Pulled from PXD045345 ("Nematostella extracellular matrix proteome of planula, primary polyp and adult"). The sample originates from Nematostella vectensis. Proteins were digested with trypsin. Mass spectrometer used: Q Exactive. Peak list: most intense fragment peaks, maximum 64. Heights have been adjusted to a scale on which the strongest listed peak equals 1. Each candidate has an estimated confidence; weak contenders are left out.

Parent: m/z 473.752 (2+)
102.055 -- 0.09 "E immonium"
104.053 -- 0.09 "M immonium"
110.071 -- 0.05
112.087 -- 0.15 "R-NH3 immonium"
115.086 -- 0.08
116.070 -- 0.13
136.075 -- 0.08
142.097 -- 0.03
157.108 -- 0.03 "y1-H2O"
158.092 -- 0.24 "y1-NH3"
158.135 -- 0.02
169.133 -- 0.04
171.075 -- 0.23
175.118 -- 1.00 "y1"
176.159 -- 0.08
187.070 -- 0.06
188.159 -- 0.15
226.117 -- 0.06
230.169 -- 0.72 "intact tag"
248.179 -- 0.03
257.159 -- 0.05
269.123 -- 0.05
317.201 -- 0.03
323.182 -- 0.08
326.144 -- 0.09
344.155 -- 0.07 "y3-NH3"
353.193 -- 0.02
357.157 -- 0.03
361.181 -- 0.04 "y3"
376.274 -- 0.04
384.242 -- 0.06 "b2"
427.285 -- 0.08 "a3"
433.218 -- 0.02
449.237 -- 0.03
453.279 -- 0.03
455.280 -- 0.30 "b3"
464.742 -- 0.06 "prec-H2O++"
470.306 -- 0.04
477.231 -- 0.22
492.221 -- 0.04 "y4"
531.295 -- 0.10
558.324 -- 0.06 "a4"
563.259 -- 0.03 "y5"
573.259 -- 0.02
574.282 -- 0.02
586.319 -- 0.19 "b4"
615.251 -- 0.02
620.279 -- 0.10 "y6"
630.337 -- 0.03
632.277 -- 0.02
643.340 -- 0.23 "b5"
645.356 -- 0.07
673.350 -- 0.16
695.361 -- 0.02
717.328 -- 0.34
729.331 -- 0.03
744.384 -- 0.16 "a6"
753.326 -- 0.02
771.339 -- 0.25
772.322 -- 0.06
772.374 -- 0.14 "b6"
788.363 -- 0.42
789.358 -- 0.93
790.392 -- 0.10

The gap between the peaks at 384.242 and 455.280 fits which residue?
Measured gap 71.038 versus residue mass 71.037: a match to alanine (A).

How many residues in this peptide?
It contains 7 residues.

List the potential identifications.
* [TMT6plex]-PGAMGER [0.99]

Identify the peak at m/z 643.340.
m/z 643.340 is b5: the first 5 residues (PGAMG), charge 1+.

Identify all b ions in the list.
b2, b3, b4, b5 and b6.

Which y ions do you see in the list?
y1, y3, y4, y5 and y6.